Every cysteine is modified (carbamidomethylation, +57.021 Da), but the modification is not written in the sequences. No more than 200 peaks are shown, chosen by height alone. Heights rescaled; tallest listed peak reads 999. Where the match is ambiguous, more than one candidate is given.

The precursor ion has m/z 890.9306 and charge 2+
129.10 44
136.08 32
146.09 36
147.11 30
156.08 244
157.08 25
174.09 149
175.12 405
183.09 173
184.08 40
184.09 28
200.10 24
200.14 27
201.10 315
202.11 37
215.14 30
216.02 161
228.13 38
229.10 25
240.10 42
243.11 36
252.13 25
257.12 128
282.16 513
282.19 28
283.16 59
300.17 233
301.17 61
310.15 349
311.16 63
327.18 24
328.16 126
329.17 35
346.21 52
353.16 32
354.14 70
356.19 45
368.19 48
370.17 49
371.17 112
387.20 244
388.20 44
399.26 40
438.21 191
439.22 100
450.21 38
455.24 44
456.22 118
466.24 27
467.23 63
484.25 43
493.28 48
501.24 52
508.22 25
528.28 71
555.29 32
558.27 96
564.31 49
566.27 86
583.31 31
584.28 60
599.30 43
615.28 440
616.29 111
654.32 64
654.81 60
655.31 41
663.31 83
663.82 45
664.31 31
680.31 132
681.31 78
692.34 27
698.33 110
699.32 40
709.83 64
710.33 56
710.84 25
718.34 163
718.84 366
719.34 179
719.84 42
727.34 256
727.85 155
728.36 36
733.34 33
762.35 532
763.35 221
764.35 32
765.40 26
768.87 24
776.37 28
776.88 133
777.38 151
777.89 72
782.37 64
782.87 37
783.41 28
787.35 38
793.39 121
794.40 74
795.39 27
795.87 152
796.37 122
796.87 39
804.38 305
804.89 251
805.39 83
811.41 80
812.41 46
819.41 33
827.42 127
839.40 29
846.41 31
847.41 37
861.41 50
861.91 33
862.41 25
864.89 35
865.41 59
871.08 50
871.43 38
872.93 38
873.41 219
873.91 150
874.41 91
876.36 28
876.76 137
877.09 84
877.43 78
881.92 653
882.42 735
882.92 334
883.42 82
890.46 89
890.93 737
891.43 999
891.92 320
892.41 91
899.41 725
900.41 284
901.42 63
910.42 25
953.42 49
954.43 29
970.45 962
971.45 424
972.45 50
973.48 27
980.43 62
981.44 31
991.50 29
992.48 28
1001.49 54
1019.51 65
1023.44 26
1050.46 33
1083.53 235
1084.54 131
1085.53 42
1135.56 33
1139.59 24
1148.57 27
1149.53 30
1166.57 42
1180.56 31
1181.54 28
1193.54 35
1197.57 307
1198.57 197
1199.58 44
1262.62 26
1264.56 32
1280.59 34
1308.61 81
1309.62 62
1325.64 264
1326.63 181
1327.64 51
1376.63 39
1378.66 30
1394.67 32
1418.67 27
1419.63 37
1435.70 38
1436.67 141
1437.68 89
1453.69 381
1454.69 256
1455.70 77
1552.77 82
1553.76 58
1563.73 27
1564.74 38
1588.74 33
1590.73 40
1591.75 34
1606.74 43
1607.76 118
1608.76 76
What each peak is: 175.12 (y1); 200.14 (int. VQ-CO); 201.10 (a1); 202.11 (a1 M+1); 228.13 (int. VQ); 229.10 (b1); 243.11 (int. QN); 257.12 (int. QQ); 300.17 (a2); 301.17 (a2 M+1); 310.15 (b2-H2O); 311.16 (b2-H2O M+1); 328.16 (b2); 356.19 (int. VQQ); 370.17 (y3-NH3); 371.17 (int. QQN); 387.20 (y3); 388.20 (y3 M+1); 438.21 (b3-H2O); 450.21 (y8^2+); 456.22 (b3); 484.25 (int. QQNI); 501.24 (y4); 558.27 (y5); 566.27 (b4-H2O); 584.28 (b4); 599.30 (y11^2+); 615.28 (y6); 616.29 (y6 M+1); 654.32 (y12-H2O^2+); 654.81 (y12-NH3^2+); 655.31 (y12-NH3^2+ M+1); 663.31 (y12^2+); 663.82 (y12^2+ M+1); 680.31 (b5-H2O); 681.31 (b5-H2O M+1); 698.33 (b5); 718.34 (y13-H2O^2+); 718.84 (y13-NH3^2+); 719.34 (y13-NH3^2+ M+1); 719.84 (y13-NH3^2+ M+2); 727.34 (y13^2+); 727.85 (y13^2+ M+1); 728.36 (y13^2+ M+2); 762.35 (y7); 763.35 (y7 M+1); 764.35 (y7 M+2); 776.88 (y14^2+); 777.38 (y14^2+ M+1); 777.89 (y14^2+ M+2); 783.41 (a6); 793.39 (b6-H2O); 794.40 (b6-H2O M+1); 811.41 (b6); 812.41 (b6 M+1); 865.41 (b7-NH3); 881.92 (precursor-H2O^2+); 882.42 (precursor-H2O^2+ M+1); 882.92 (precursor-H2O^2+ M+2); 890.93 (precursor^2+); 891.43 (precursor^2+ M+1); 899.41 (y8); 900.41 (y8 M+1); 901.42 (y8 M+2); 953.42 (y9-NH3); 954.43 (y9-NH3 M+1); 970.45 (y9); 971.45 (y9 M+1); 972.45 (y9 M+2); 1001.49 (b8-H2O); 1019.51 (b8); 1083.53 (y10); 1084.54 (y10 M+1); 1085.53 (y10 M+2); 1148.57 (b9-H2O); 1149.53 (b9-NH3); 1166.57 (b9); 1180.56 (y11-NH3); 1197.57 (y11); 1198.57 (y11 M+1); 1199.58 (y11 M+2); 1262.62 (b11-H2O); 1280.59 (b11); 1308.61 (y12-NH3); 1309.62 (y12-NH3 M+1); 1325.64 (y12); 1326.63 (y12 M+1); 1327.64 (y12 M+2); 1376.63 (b12-H2O); 1394.67 (b12); 1435.70 (y13-H2O); 1436.67 (y13-NH3); 1437.68 (y13-NH3 M+1); 1453.69 (y13); 1454.69 (y13 M+1); 1455.70 (y13 M+2); 1552.77 (y14); 1588.74 (b14-H2O); 1606.74 (b14)
Putative IDs: {"(+42.01)-WVQQNIAHFGGNPDR": "80%"}

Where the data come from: In terms of species, the sample is from Mus musculus. Sample details: strain: C57BL/6; material: jejunum enterocytes. Digestion protease: trypsin. The method of fragmentation was HCD.